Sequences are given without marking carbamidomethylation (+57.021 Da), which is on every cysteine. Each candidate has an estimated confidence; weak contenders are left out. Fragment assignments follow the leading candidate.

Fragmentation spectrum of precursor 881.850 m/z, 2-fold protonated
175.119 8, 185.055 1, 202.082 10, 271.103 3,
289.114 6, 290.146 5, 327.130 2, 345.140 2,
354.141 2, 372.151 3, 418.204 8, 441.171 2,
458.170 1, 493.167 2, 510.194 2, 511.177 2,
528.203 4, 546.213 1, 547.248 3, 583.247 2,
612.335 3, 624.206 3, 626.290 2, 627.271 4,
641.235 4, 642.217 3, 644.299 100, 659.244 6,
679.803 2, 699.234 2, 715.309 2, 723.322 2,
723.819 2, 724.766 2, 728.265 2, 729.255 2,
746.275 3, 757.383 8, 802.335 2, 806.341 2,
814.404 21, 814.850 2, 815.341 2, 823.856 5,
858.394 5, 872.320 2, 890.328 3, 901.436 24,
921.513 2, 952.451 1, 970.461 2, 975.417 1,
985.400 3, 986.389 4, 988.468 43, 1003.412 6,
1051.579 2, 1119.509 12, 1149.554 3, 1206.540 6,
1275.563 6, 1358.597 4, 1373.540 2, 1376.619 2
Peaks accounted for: 175.119 (y1) | 290.146 (y2) | 418.204 (y3) | 547.248 (y4) | 644.299 (y5) | 757.383 (y6) | 814.404 (y7) | 901.436 (y8) | 988.468 (y9) | 1119.509 (y10) | 1206.540 (y11) | 1373.540 (y12) | 202.082 (b2) | 289.114 (b3) | 626.290 (y5-H2O) | 627.271 (y5-NH3) | 970.461 (y9-H2O) | 1275.563 (y12-H3PO4) | 1376.619 (y13-H3PO4) | 185.055 (b2-NH3) | 271.103 (b3-H2O) | 372.151 (b4-H2O) | 546.213 (b6-H3PO4)
What it could be:
1. SNSTS[+79.9663]SMSSGLPEQDR: fairly high
2. SNST[+79.9663]SSMSSGLPEQDR: very low
Positional isomers that this scan does not fully resolve.
Elemental formula: C64H108N21O33PS
Theoretical neutral mass: 1761.6877 Da
Share of listed intensity explained: 72%
Bond coverage: 14 of 15
Precursor neutral mass: 1761.685 Da

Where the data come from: Experimental condition: run type: standard; material: synthetic phosphopeptide library; library pool: 1. These are synthetic peptides, not a digest.